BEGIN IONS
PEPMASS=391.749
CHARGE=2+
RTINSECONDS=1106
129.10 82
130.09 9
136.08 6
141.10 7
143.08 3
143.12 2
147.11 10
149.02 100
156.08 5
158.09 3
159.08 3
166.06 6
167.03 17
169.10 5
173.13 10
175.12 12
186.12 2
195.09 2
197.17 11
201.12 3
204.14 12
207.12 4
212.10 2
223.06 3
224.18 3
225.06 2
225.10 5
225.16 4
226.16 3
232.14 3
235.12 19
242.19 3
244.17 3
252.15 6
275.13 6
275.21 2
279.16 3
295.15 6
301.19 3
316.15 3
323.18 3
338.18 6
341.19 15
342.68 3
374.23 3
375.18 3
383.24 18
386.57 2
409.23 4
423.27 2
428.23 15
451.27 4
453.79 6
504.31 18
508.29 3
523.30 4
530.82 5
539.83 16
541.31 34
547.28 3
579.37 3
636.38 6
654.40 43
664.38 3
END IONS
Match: KLLSHGK (99%)
Explained intensity: 45%
Bond coverage: 6 of 6
Taxon: Homo sapiens
Annotation:
y1-H2O 129.10
y6 654.40
y5 541.31
p-NH3^2+ 383.24
y4 428.23
y3 341.19
y2 204.14
y1 147.11
y1-NH3 130.09
internal LSH 338.18
b6 636.38
b2-NH3 225.16
y5-H2O 523.30
internal LLSH 451.27
b2 242.19
b5 579.37
y3-H2O 323.18
b2-H2O 224.18
y2-H2O 186.12

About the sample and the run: The sample was sourced from Homo sapiens. Sample details: strain: A375 melanoma cell line; material: cells; extract: streptavidin enrichment of biotinylated proteins. Protease for the digest: trypsin. Measured on Q Exactive (HCD).